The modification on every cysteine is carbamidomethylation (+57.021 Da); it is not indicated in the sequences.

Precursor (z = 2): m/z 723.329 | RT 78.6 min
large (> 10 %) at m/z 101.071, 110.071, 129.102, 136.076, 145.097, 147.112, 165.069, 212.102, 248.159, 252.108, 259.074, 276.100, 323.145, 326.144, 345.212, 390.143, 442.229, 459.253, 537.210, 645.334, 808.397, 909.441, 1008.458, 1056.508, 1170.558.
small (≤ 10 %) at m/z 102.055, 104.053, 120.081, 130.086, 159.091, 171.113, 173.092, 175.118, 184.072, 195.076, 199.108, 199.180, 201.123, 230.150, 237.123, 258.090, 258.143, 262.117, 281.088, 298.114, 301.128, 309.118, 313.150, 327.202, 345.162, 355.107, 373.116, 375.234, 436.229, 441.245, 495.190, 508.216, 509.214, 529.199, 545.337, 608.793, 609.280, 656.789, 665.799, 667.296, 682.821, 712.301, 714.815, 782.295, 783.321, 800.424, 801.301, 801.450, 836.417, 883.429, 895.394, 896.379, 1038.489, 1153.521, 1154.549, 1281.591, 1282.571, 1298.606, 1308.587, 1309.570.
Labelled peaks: y1 +K (147.112), y2 +T (248.159), y3 +P (345.212), y4 +N (459.253), y5 +W (645.334), y6 +Y (808.397), y7 +T (909.441), y8 +F (1056.508), y9 +N (1170.558), y10 +Q (1298.606), b2 +M[+15.9949]Q (276.100), b3 +N (390.143), b4 +F (537.210), y1-H2O (129.102), y1-NH3 (130.086), y2-H2O (230.150), y3-H2O (327.202), y4-H2O (441.245), y4-NH3 (442.229), y9-NH3 (1153.521), y10-NH3 (1281.591), b2-CH4SO (212.102), b2-H2O (258.090), b2-NH3 (259.074), b3-CH4SO (326.144), b3-NH3 (373.116), a4 (509.214), precursor-NH3^2+ (714.815), internal-PT-CO (171.113), internal-PT (199.108), internal-NF (262.117), internal-WN (301.128), internal-NPT (313.150), immonium Q (101.071), immonium M (104.053), immonium F (120.081), immonium Y (136.076), immonium W (159.091)
Possible sequences: {"M[+15.9949]QNFTYWNPTK": 0.99}
Chemical formula: C66H92N16O19S | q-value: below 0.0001 | Protein match: YugJ (BATR1942_13530, A0ABN3ZCA4) | Organism: Bacillus atrophaeus | Order not shown by the fragments: none

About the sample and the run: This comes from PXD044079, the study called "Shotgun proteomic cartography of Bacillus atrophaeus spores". Source organism: Bacillus atrophaeus ATCC 9372. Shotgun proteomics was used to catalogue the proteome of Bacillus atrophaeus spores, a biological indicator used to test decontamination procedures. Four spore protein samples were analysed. Conditions of this sample: strain: ATCC 9372; material: spores; extract: SDS-PAGE single band, trypsin digest. enzyme=trypsin. The instrument used was Q Exactive HF.